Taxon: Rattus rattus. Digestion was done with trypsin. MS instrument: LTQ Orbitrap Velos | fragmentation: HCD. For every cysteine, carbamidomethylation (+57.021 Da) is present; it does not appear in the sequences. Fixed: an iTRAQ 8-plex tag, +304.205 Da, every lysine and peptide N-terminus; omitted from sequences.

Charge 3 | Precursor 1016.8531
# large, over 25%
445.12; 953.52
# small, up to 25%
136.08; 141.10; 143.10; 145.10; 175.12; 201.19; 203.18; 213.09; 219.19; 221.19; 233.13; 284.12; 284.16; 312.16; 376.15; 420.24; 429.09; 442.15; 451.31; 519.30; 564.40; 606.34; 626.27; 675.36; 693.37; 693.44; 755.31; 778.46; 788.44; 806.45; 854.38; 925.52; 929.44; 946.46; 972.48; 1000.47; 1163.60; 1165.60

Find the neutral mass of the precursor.
Using (m/z − 1.00728) × 3, the mass is 3047.537 Da.

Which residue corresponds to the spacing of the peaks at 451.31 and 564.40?
A residue mass of 113.08, that of leucine or isoleucine (L/I), matches the observed gap of 113.09.

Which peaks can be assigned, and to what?
451.31 y1
564.40 y2
693.44 y3
420.24 b1
519.30 b2
606.34 b3
693.37 b4
806.45 b5
953.52 b6
1165.60 b8
675.36 b4-H2O
788.44 b5-H2O
778.46 a5
925.52 a6
312.16 internal PDV

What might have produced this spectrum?
  DVSSLFPDVVNCM(ox)QTDNLELK, almost certain, 99%

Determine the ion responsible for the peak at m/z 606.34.
The m/z 606.34 peak is b3, meaning the first 3 residues (DVS), charge 1+.

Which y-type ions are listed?
y1, y2 and y3.